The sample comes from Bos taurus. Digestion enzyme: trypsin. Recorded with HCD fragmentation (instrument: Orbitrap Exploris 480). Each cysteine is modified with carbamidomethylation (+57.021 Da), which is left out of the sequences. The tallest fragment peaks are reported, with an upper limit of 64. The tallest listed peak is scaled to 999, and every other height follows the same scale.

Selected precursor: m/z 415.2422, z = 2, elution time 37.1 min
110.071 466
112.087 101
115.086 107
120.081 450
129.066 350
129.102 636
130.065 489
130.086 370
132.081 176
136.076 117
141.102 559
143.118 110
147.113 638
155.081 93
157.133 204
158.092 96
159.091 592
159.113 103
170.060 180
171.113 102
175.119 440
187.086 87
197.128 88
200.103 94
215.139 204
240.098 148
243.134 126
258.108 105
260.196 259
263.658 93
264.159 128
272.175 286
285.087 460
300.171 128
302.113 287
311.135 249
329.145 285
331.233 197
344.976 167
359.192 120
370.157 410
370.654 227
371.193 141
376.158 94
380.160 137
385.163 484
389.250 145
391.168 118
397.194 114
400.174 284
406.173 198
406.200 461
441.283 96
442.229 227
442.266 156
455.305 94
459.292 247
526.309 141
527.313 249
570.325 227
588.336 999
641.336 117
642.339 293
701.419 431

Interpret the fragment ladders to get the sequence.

Precursor (2+) at m/z 415.2422: neutral mass 828.470 Da.

y ions: C-terminus first, starting mass water plus a proton (19.018):
y1 147.113: +128.095 = K
y2 260.196: +113.083 = L/I
y3 331.233: +71.037 = A
y4 459.292: +128.059 = Q
y5 588.336: +129.044 = E
y6 701.419: +113.083 = L/I
From the last y ion to the whole peptide (MH+): 128.06 = Q

The peptide assignment is QIEQALK, for which the calculated mass is 828.471 Da. Telling L from I takes more than these masses.

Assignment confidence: 0.99
Fragment ions:
129.102	y1-H2O
130.086	y1-NH3
147.113	y1
260.196	y2
311.135	int(EQA-H2O)
329.145	int(EQA)
331.233	y3
371.193	b3
441.283	y4-H2O
442.229	int(IEQA)
442.266	y4-NH3
459.292	y4
570.325	y5-H2O
588.336	y5
701.419	y6